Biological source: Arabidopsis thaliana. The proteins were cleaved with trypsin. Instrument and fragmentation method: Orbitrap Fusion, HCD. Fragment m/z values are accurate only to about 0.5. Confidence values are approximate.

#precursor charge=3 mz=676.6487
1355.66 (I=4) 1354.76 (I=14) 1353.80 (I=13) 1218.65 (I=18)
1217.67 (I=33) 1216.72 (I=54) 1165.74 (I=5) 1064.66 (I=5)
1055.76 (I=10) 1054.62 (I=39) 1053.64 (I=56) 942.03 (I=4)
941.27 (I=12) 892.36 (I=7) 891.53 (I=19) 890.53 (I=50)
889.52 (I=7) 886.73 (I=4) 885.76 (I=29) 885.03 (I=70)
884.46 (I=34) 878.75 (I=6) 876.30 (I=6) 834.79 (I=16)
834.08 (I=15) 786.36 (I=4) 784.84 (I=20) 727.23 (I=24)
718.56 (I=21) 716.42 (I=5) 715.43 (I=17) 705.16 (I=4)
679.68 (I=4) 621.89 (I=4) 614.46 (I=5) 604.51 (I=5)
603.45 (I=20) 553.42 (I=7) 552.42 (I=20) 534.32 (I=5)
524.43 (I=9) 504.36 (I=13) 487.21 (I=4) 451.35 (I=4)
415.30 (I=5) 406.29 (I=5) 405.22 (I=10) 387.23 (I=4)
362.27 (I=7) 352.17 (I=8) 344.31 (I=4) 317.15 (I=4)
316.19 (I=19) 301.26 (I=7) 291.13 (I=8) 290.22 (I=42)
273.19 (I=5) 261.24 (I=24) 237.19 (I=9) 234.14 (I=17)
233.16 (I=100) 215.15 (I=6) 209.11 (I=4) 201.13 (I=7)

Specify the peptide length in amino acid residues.
Its length is 17 residues.

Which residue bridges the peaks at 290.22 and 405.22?
A residue mass of 115.03, that of aspartate (D), matches the observed gap of 115.00.

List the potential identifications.
FLTVDVHYYGDDVVDDR
Estimated confidence: secure
Next best: none found

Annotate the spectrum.
a2 at 233.16 | b2 at 261.24 | y2-NH3 at 273.19 | y2 at 290.22 | b3-H2O at 344.31 | b3 at 362.27 | y3-H2O at 387.23 | y3 at 405.22 | y4 at 504.36 | y5 at 603.45 | y5 isotope at 604.51 | y6 at 718.56 | y12^2 at 727.23 | y14^2 at 834.08 | y15^2 at 884.46 | y8 at 890.53 | y8 isotope at 891.53 | y16^2 at 941.27 | y9 at 1053.64 | y9 isotope at 1054.62 | y10 at 1216.72 | y10 isotope at 1217.67 | y11 at 1353.80 | y11 isotope at 1354.76